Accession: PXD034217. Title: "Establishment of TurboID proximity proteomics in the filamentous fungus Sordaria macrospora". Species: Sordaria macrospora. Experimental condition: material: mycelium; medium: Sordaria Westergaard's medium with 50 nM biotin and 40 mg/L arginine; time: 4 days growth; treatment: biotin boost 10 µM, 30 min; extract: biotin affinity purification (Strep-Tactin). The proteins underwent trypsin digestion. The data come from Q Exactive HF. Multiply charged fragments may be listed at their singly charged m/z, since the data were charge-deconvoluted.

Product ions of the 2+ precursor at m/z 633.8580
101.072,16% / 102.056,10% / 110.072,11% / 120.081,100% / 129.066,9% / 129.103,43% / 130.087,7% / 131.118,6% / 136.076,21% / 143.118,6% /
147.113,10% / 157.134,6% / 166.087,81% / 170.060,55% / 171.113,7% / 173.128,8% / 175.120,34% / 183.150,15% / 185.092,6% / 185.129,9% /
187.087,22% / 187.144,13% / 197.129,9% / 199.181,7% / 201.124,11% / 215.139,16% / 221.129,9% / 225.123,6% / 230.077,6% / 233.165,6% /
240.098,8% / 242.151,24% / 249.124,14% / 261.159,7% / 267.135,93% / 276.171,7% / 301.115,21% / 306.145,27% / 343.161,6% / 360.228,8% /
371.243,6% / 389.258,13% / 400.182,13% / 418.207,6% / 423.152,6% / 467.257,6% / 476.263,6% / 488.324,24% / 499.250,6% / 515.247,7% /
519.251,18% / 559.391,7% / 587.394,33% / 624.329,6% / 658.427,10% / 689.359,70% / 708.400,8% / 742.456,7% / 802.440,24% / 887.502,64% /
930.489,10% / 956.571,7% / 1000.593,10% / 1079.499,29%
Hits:
1. KFIVVANDITF (almost certain, 99%)
Precursor mass error: -0.4 ppm
Backbone bonds with an ion: 8 of 10
Protein's organism: Sordaria macrospora
Neutral mass: 1265.701 Da
Termini: one end was not made by the enzyme
Assignments: 120.081 is imm F | 166.087 is y1 | 249.124 is y2-H2O | 267.135 is y2 | 276.171 is b2 | 301.115 is internal AND | 343.161 is internal NDI | 360.228 is internal FIV | 371.243 is b3-H2O | 389.258 is b3 | 400.182 is internal VAND | 488.324 is b4 | 587.394 is b5 | 658.427 is b6 | 887.502 is b8 | 1000.593 is b9